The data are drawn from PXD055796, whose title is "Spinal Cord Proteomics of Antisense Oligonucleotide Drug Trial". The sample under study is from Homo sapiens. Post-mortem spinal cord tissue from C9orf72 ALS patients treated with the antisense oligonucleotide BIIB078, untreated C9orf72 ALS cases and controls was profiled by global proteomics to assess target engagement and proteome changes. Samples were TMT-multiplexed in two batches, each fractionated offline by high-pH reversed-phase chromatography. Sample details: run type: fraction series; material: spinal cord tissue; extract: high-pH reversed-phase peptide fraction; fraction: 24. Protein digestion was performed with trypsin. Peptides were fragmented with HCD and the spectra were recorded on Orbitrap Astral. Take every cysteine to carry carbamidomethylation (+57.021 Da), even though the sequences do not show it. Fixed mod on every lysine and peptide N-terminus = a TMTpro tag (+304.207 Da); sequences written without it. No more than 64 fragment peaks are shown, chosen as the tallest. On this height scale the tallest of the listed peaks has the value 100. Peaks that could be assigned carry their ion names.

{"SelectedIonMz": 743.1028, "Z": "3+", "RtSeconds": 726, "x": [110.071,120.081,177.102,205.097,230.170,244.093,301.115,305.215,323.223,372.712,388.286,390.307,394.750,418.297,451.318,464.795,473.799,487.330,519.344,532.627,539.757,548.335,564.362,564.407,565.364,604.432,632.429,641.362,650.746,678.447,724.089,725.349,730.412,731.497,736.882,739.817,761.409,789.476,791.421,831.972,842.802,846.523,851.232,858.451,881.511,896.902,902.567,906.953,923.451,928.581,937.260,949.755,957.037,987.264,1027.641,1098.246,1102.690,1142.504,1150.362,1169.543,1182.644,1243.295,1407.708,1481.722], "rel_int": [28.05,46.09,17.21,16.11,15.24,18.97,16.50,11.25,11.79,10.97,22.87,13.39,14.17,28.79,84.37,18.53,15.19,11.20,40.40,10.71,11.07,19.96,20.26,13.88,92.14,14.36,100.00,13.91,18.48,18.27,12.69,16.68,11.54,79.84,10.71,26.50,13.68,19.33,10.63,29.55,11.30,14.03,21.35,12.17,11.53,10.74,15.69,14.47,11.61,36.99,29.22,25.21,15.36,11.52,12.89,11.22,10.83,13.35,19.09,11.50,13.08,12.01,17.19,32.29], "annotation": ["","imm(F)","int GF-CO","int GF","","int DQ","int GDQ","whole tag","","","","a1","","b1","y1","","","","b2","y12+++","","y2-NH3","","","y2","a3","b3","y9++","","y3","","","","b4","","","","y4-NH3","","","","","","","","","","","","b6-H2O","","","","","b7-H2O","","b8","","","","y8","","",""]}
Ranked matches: {"LTIVNTVGFGDQINK": 0.99}
PTMs: only the fixed ones | Elemental formula: C88[13C]14H169N21[15N]4O29 | Precursor mass error: -0.2 ppm | Explained intensity: 53% | Bonds covered: 10 of 14 | Neutral mass: 2226.287 Da | Order taken from the database: N5-T6, F9-Q12